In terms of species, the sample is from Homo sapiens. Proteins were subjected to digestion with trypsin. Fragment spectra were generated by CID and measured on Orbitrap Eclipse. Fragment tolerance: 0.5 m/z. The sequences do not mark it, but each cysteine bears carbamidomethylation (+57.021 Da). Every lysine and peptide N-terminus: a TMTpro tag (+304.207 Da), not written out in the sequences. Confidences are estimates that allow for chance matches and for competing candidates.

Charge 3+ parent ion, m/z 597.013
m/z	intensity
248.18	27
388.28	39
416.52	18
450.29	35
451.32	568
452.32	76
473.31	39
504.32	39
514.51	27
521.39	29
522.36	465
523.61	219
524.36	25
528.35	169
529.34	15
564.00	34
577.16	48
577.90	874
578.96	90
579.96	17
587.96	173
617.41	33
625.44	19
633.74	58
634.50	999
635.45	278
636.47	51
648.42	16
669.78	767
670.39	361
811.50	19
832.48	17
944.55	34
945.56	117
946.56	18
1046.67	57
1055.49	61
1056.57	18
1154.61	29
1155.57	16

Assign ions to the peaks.
y1	451.32
y2	522.36
b3	648.42
b4	811.50
b6	1055.49
b6 2+	528.35
b7	1154.61
b7 2+	577.90
b8 2+	634.50
b9 2+	669.78
y2-H2O	504.32
y3-H2O	617.41
y1 iso1	452.32
b6 iso1	1056.57
b7 iso1	1155.57

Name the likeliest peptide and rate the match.
ETLYDEVLAK
Chance of being right: 99%

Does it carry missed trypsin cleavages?
No missed cleavages.

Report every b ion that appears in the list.
b3, b4, b6, b7, b8 and b9.

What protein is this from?
Kinectin (KTN1, Q86UP2), residues 31 to 40.